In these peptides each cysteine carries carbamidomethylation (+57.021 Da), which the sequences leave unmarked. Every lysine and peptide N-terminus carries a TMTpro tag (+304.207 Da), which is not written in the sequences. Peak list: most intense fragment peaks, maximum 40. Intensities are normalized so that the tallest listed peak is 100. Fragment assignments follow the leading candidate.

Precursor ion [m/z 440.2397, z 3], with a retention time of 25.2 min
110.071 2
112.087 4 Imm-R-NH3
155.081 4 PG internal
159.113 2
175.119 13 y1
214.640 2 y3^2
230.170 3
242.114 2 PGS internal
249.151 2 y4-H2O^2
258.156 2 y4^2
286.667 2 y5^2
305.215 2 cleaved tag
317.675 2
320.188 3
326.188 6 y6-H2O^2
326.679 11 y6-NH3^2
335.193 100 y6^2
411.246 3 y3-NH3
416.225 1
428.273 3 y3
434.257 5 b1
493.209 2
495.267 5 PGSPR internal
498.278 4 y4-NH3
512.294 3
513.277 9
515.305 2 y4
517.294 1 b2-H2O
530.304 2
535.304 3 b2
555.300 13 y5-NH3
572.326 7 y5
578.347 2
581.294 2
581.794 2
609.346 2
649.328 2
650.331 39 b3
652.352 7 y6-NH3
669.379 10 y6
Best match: ETDPGSPRR
Probability: 99%
Modified residues: only the fixed ones; Chemical formula: C48[13C]7H92N16[15N]2O19; Matched intensity: 86%; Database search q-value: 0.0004; From protein: Vigilin (Hdlbp, Q8VDJ3); Organism: Mus musculus

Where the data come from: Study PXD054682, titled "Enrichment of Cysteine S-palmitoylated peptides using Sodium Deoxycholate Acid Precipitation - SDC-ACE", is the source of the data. Species listed for the study: Acyrthosiphon pisum and Mus musculus. The digesting enzyme was trypsin. How were the ions fragmented? By HCD.